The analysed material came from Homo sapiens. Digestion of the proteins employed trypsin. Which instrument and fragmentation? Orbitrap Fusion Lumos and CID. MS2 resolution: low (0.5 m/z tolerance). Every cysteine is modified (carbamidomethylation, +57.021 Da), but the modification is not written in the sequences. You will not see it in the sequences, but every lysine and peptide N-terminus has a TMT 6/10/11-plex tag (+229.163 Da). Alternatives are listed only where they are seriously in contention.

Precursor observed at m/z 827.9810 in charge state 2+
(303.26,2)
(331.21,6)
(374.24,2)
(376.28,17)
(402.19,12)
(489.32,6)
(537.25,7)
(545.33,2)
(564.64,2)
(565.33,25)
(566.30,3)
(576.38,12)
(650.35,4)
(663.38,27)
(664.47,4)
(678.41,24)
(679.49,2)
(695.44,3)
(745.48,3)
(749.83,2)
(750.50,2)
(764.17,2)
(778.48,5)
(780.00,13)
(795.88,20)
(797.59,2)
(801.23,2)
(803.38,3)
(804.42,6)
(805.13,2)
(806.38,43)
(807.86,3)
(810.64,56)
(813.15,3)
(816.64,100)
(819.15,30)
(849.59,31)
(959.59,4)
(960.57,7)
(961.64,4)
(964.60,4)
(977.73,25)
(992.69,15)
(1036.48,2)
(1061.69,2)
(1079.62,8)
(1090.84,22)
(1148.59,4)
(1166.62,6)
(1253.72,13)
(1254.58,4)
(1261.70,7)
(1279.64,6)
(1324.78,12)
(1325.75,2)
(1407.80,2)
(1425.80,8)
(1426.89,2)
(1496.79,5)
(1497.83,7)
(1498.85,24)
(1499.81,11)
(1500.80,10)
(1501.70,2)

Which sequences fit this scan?
TAYLQWSSLK
Confidence: 0.99
Also possible: n/a

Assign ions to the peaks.
806.38 = b5 | 849.59 = y5 | 819.15 = p-H2O++ | 663.38 = y4 | 977.73 = y6 | 565.33 = b3 | 678.41 = b4 | 1090.84 = y7 | 376.28 = y1 | 992.69 = b6 | 1253.72 = y8 | 576.38 = y3 | 402.19 = b2 | 1324.78 = y9 | 1079.62 = b7 | 960.57 = y6-NH3 | 1261.70 = b9-H2O | 537.25 = a3 | 1166.62 = b8 | 489.32 = y2 | 331.21 = b1 | 1279.64 = b9 | 778.48 = a5 | 1254.58 = y8 13C | 1148.59 = b8-H2O | 964.60 = a6 | 961.64 = y6-NH3 13C | 664.47 = y4 13C | 650.35 = a4 | 959.59 = y6-H2O | 566.30 = b3 13C | 374.24 = a2 | 303.26 = a1 | 679.49 = b4 13C | 1325.75 = y9 13C | 1061.69 = b7-H2O

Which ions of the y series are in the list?
y1, y2, y3, y4, y5, y6, y7, y8 and y9.